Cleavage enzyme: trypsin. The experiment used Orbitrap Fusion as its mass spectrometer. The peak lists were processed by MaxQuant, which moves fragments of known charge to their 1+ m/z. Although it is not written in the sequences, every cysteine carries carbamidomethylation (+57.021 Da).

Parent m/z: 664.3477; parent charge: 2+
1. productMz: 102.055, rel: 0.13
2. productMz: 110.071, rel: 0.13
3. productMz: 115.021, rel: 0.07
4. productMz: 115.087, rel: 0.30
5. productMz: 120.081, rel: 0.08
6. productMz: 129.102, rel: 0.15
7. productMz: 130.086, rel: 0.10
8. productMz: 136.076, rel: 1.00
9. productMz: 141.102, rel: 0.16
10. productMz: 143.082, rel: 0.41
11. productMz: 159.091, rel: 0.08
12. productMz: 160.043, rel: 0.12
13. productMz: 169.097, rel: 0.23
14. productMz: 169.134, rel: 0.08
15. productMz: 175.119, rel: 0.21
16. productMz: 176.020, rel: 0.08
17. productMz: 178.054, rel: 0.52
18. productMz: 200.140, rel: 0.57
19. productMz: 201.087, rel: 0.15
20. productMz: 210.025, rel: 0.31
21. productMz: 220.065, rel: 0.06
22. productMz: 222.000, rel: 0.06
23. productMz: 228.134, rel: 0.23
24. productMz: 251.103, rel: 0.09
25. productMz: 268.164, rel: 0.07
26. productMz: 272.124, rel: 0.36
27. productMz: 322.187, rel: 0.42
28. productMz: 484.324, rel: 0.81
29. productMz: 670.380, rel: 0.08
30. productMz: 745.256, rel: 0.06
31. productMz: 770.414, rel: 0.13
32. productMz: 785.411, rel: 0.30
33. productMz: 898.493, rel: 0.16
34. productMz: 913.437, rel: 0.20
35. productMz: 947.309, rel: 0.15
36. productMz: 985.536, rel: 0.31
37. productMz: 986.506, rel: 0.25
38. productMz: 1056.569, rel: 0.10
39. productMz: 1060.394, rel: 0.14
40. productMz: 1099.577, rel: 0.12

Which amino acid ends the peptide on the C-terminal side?
Arginine (R)

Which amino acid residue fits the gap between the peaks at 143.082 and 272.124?
For a gap of 129.042, the match is glutamate (E), with residue mass 129.043.

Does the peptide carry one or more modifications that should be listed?
None to report.

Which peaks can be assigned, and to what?
y1 +R 175.119, y4 +PLV 484.324, y6 +AD 670.380, y7 +D 785.411, y8 +I 898.493, y9 +S 985.536, y10 +A 1056.569, b2 +AA 143.082, b3 +E 272.124, a2 115.087, imm E 102.055

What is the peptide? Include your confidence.
AAEASIDADPLVR
Estimated confidence: 99%

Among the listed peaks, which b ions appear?
b2 and b3.

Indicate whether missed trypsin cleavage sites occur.
No, none.

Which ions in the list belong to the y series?
y1, y4, y6, y7, y8, y9 and y10.